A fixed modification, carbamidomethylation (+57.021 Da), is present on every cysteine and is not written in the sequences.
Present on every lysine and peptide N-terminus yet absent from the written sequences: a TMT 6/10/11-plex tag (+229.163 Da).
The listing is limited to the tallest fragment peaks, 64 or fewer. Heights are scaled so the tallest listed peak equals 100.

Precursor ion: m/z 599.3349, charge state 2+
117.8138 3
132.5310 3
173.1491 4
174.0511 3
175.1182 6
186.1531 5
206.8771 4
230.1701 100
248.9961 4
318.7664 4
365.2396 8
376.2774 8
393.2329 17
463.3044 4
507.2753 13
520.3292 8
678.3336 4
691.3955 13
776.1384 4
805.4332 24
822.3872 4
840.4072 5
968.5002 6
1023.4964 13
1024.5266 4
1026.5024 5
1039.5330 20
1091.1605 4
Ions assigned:
tag ion 230.1701
a(1) 365.2396
y(1) 376.2774
b(1) 393.2329
y(2) 463.3044
b(2) 507.2753
y(3) 520.3292
b(4) 678.3336
y(5) 691.3955
y(6) 805.4332
b(6) 822.3872
Peptide matches:
#1 YNGNGSK (95%)
PTMs: only the fixed ones; Calculated mass: 1196.6555 Da; Precursor error: -0.2 ppm; Bond coverage: 5 of 6; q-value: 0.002; Protein match: Superkiller complex protein 8 (SKIC8, Q9GZS3); Protein's organism: Homo sapiens; Neutral mass: 1196.655 Da

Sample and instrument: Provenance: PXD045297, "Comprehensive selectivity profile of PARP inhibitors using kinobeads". Taxonomy: Homo sapiens. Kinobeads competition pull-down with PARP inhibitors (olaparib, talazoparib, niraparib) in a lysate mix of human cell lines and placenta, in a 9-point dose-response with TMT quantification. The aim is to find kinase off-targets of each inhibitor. Conditions of this sample: material: lysate mix of HEK293, K-562, HepG2 cells and placenta; method: kinobeads pull-down, TMT labelled. The digestion used trypsin.